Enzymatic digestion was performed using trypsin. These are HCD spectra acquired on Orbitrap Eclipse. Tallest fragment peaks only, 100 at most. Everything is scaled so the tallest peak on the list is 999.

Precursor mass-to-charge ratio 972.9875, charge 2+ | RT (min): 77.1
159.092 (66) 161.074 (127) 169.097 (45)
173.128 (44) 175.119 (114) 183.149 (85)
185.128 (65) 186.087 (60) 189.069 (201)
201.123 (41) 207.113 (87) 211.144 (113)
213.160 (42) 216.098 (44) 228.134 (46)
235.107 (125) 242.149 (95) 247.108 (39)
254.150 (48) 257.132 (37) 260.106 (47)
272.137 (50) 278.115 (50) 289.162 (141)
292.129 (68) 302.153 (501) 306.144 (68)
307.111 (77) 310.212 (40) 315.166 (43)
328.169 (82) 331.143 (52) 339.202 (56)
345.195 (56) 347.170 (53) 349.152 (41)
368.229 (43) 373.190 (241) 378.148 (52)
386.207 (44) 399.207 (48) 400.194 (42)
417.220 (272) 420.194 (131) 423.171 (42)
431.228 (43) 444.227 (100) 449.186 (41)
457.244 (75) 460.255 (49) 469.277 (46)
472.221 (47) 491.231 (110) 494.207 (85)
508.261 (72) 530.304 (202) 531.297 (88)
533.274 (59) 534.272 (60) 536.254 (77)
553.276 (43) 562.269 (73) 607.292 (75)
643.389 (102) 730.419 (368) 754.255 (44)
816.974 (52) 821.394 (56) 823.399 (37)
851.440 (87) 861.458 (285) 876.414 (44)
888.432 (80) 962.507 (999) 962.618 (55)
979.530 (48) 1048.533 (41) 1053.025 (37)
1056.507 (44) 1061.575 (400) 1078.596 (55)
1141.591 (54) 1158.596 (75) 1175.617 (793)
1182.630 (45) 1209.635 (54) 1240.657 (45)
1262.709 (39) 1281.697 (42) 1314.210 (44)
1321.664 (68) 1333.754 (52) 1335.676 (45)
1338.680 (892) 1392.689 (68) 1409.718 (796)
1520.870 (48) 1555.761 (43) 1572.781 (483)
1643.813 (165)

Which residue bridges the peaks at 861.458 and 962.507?
With a residue mass of 101.048, threonine (T) matches the gap of 101.049.

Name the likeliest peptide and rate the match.
GMLAYAYNVTMSLIQNR
Match confidence: near certain, 99%
Not ruled out: n/a

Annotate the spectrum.
161.074  a2+
173.128  int(VT-CO)
175.119  y1+
185.128  int(LA)
189.069  b2+
201.123  int(VT)
207.113  int(AY-CO)
235.107  int(AY)
242.149  int(IQ)
272.137  y2-NH3+
278.115  int(YN)
289.162  y2+
302.153  b3+
306.144  int(AYA)
315.166  int(NVT)
345.195  a4+
349.152  int(AYN)
373.190  b4+
399.207  y3-H2O+
400.194  y3-NH3+
417.220  y3+
469.277  int(LIQN)
508.261  a5+
530.304  y4+
531.297  y9++
536.254  b5+
607.292  b6+
643.389  y5+
730.419  y6+
861.458  y7+
962.507  y8+
1061.575  y9+
1158.596  y10-NH3+
1175.617  y10+
1321.664  y11-NH3+
1338.680  y11+
1392.689  y12-NH3+
1409.718  y12+
1555.761  y13-NH3+
1572.781  y13+
1643.813  y14+

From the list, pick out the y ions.
y1, y2, y3, y4, y5, y6, y7, y8, y9, y10, y11, y12, y13 and y14.

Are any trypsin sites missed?
There are none.